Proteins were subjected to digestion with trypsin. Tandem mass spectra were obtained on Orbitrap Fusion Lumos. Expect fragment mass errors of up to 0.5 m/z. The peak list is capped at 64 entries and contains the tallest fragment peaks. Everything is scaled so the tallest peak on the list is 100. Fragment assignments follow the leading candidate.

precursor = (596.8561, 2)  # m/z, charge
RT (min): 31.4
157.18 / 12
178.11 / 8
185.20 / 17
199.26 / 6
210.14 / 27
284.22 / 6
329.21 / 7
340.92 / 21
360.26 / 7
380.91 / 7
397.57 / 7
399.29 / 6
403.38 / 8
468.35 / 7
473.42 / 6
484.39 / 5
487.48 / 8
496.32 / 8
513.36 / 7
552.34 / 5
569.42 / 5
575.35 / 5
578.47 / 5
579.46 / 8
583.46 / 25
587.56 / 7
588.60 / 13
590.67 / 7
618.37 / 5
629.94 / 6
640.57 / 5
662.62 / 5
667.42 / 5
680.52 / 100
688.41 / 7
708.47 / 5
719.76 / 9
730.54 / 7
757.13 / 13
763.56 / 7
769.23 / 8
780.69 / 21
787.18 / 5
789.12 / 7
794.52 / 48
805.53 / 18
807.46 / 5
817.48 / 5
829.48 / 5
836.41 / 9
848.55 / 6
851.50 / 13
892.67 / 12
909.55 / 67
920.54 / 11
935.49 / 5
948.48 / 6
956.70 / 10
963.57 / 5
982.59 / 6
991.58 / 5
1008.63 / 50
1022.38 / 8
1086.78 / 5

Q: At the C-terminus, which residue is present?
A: Arginine, R.

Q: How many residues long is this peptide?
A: 11 residues in total.

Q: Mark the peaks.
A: {"583.46": "y5", "680.52": "y6", "340.92": "y6^2", "794.52": "y7", "909.55": "y8", "1008.63": "y9", "185.20": "b2", "284.22": "b3", "399.29": "b4", "513.36": "b5", "468.35": "y4-H2O", "991.58": "y9-NH3", "496.32": "b5-NH3", "157.18": "a2 or y1-H2O"}

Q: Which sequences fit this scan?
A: AIVDNPPVVIR
Est. probability: 99%

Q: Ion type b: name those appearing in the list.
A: b2, b3, b4 and b5.

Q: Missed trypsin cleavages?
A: None present.

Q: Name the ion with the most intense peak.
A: The peak at m/z 680.52 is y6: the last 6 residues (PPVVIR), charge 1+.